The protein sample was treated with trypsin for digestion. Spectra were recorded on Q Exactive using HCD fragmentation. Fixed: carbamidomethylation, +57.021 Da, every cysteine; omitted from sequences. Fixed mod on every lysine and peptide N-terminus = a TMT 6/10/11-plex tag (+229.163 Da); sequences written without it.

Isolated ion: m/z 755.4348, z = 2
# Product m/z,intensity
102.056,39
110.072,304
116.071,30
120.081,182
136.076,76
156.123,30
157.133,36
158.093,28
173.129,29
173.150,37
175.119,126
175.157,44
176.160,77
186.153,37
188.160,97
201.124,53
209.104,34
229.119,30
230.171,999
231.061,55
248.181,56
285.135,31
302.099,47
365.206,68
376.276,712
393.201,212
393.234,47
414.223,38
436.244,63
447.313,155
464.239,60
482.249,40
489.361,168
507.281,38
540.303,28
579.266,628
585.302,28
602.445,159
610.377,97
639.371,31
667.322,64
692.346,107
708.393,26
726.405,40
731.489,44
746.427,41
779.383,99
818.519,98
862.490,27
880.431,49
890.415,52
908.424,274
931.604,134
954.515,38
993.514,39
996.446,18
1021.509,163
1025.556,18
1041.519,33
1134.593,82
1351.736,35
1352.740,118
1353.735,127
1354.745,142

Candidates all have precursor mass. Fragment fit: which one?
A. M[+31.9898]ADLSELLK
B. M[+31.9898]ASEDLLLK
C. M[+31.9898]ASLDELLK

A, that is, M[+31.9898]ADLSELLK. In terms of matched b and y ions, the counts are 14 for A, 8 for B and 10 for C.

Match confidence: probable
Peak labels: y1 at 376.276, y2 at 489.361, y3 at 602.445, y4 at 731.489, y5 at 818.519, y6 at 931.604, b1 at 393.201, b2 at 464.239, b3 at 579.266, b4 at 692.346, b5 at 779.383, b6 at 908.424, b7 at 1021.509, b8 at 1134.593, b6-18 at 890.415, a1 at 365.206, a2 at 436.244, a6 at 880.431, a7 at 993.514, precursor-18^2+ at 746.427, internal-LS-28 at 173.129, internal-LS at 201.124, internal-DL at 229.119, imm. E at 102.056, tag ion at 230.171